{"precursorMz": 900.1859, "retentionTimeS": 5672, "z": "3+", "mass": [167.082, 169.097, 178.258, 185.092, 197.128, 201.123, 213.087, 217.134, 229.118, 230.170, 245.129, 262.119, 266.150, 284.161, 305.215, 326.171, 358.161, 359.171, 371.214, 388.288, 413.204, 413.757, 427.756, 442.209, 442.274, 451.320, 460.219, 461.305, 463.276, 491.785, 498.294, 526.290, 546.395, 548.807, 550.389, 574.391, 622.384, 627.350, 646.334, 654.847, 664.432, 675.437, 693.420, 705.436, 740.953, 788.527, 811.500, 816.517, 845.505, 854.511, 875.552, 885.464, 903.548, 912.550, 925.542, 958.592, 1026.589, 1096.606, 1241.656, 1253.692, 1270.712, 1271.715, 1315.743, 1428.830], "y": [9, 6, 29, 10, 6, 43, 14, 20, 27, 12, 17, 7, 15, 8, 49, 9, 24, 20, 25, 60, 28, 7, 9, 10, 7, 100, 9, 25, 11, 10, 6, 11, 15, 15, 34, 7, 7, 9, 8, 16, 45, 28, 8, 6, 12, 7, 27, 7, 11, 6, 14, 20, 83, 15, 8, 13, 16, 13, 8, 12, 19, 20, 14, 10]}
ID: DIEIK(+304.21)PSVELPFNTFNVK(+304.21) [almost certain, 99%]
Modified residues: a TMTpro tag on K5 and a TMTpro tag on K18 | Calculated mass: 2697.5238 Da | Matched intensity: 64% | Protein: Titin (Ttn, A2ASS6) | Protein positions: 27179-27196 | Taxon: Mus musculus | Residues the ladder does not order: D1-I2, I4-K5, P6-E9, P11-F12
Fragment matches: int PS-H2O = 167.082, int PS = 185.092, a2 = 201.123, int PF-CO = 217.134, b2 = 229.118, int PF = 245.129, int FN = 262.119, int PSV-H2O = 266.150, int PSV = 284.161, intact tag = 305.215, b3 = 358.161, int PFN = 359.171, int PSVE = 413.204, y1 = 451.320, int PFNT = 460.219, int PSVEL = 526.290, int IK(+304.21) = 546.395, y2 = 550.389, y8-NH3 2+ = 627.350, y3 = 664.432, int EIK(+304.21) = 675.437, y4 = 811.500, a5 = 875.552, b5 = 903.548, y5 = 912.550, y6 = 1026.589, y8-NH3 = 1253.692, y8 = 1270.712, y8 isotope = 1271.715, b9 = 1315.743, b10 = 1428.830

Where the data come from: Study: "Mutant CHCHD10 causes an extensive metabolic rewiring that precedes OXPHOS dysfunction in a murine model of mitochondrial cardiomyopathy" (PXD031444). Source species: Mus musculus. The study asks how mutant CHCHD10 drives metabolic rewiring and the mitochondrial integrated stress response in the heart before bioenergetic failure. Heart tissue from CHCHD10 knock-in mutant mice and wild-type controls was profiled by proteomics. Conditions of this sample: material: heart. The peptides come from proteins digested with trypsin. Which instrument and fragmentation? Orbitrap Fusion Lumos and HCD.